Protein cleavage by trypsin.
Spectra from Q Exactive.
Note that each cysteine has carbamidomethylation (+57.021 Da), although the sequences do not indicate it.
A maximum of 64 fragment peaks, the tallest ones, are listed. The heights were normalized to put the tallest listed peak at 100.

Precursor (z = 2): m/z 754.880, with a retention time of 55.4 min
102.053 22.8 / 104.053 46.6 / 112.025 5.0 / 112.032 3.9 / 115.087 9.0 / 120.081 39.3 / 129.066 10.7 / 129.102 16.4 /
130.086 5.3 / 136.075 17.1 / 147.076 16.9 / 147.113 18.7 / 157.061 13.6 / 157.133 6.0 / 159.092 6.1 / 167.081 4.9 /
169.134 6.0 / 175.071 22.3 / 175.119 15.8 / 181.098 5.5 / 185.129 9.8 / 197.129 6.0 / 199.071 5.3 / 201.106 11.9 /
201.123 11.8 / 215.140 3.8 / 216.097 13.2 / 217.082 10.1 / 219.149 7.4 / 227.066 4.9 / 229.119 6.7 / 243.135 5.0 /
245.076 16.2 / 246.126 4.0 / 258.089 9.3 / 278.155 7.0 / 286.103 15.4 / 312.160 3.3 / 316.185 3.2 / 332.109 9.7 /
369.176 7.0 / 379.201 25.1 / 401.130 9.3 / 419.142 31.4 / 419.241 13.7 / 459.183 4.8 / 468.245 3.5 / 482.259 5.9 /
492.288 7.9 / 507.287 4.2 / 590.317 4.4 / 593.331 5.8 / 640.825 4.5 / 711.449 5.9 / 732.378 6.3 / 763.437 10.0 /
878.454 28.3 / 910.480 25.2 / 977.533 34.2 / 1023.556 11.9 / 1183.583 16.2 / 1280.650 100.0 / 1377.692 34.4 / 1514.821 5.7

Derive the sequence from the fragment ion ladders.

The precursor ion (m/z 754.880, charge 2+) has a neutral mass of 1507.745 Da.

Stepping through the y ions from the C-terminus, beginning from water plus a proton (19.018):
y1 147.113: +128.095 = K
y2 278.155: +131.042 = M
y3 379.201: +101.046 = T
y4 492.288: +113.087 = L/I
y5 593.331: +101.043 = T
y7 763.437: +170.106 = perhaps A + V, or G + L/I (order unknown)
y8 878.454: +115.017 = D
y9 977.533: +99.079 = V
Going from the last y ion to the whole peptide (MH+): 531.22 = an open gap

We read the b series from the N-terminus, starting from a proton (1.007):
b2 175.071: +174.064 = perhaps S + S
b4 419.142: +244.071 = perhaps D + E, or M(+15.99) + P (order unknown)

Joining the ladders at b 419.142 and y 977.533: 113.08 = L/I

These steps get as far as [174.064][244.071]LVD[170.106]TLTMK, leaving the gaps open. Read L as L or I.

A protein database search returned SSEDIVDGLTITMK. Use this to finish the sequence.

174.064 = SS (calculated 174.064)
244.071 = ED (calculated 244.070)
170.106 = GL (calculated 170.106)
The whole peptide comes to 1507.744 Da, against 1507.745 measured.

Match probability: 99%
Annotation: 147.113 -> y1+; 278.155 -> y2+; 379.201 -> y3+; 492.288 -> y4+; 593.331 -> y5+; 763.437 -> y7+; 878.454 -> y8+; 977.533 -> y9+; 175.071 -> b2+; 419.142 -> b4+; 129.102 -> y1-H2O+; 130.086 -> y1-NH3+; 157.061 -> b2-H2O+; 286.103 -> b3-H2O+; 401.130 -> b4-H2O+; 147.076 -> a2+; 316.185 -> int. TIT; 332.109 -> int. SED; 104.053 -> imm(M)